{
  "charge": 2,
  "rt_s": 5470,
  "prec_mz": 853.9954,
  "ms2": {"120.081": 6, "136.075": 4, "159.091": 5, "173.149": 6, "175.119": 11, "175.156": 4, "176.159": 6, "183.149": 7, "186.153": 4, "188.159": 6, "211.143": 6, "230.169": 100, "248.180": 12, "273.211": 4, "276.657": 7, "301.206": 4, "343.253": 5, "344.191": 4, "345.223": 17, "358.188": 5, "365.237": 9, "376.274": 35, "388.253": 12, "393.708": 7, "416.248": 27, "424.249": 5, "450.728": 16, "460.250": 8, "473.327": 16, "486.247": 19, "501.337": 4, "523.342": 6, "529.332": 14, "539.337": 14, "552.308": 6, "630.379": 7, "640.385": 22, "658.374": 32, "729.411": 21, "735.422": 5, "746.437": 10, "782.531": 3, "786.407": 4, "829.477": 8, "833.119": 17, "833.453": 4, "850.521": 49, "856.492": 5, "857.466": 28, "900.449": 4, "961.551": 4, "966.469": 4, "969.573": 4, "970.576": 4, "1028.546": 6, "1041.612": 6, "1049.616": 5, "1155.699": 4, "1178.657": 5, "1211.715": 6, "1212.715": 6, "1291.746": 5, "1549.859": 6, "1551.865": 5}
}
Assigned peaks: 376.274 y1, 539.337 y2, 640.385 y3, 850.521 y5, 1049.616 y7, 1178.657 y8, 1291.746 y9, 416.248 b1, 529.332 b2, 658.374 b3, 729.411 b4, 857.466 b5, 961.551 y6-NH3, 388.253 a1, 501.337 a2, 630.379 a3, 829.477 a5, 183.149 int(PI-CO), 211.143 int(PI), 136.075 immonium Y, 159.091 immonium W, 230.169 intact tag
Candidate peptides:
* [+229.1629]-WLEAQPITYK[+229.1629]: 99%
Elemental formula: C76[13C]8H129N15[15N]2O20 | Calculated mass: 1705.9809 Da | Error: -2.7 ppm | Explained intensity: 58% | Cleavages seen: 8 of 9 | Observed mass: 1705.976 Da

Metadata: Species: Drosophila melanogaster. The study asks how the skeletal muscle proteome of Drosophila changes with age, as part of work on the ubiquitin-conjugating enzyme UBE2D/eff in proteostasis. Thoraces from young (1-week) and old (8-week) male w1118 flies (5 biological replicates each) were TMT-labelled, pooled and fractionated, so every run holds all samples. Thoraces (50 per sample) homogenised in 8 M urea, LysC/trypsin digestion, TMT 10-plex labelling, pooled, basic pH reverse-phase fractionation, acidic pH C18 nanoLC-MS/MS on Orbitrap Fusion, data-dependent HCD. Sample details: run type: fraction series; strain: w1118; material: thorax (skeletal muscle), male; mixed conditions: age 1 week and 8 weeks; fraction: 4. The peptides come from proteins digested with trypsin. Acquired on Orbitrap Fusion with HCD.